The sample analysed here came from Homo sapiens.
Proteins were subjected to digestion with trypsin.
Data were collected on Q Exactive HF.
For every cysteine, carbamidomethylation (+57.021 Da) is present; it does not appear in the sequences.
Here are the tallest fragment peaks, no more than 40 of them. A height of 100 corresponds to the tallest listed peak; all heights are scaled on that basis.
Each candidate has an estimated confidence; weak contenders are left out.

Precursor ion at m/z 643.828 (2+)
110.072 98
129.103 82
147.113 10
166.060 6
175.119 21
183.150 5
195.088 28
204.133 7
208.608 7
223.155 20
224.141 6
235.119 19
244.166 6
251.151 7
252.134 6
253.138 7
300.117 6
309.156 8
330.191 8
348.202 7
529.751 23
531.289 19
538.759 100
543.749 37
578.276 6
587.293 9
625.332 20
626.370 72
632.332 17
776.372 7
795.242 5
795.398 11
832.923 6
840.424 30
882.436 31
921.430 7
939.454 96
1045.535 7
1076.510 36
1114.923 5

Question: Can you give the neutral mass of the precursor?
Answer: First m/z − 1.00728, then × 2: 1285.641 Da.

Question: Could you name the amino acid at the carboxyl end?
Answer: Arginine (R)

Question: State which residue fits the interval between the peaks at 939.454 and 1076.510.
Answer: With a residue mass of 137.059, histidine (H) matches the gap of 137.056.

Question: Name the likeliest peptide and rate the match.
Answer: LPHGSYTPTGTR (0.99)

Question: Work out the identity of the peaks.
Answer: imm(H) at 110.07; y1 at 175.12; a2 at 183.15; internal HG at 195.09; internal PH at 235.12; b3-H2O at 330.19; b3 at 348.20; y10-H2O^2+ at 529.75; y5 at 531.29; y10^2+ at 538.76; y11-H2O^2+ at 578.28; y11^2+ at 587.29; y6 at 632.33; y7 at 795.40; y8 at 882.44; y9 at 939.45; y10 at 1076.51

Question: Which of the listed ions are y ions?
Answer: y1, y5, y6, y7, y8, y9, y10 and y11.

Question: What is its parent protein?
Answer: Delta-sarcoglycan (SGCD, Q92629), residues 245 to 256.

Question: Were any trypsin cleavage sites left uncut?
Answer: It has none.

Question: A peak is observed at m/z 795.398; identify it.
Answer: m/z 795.398, ion y7, the last 7 residues (YTPTGTR), charge 1+.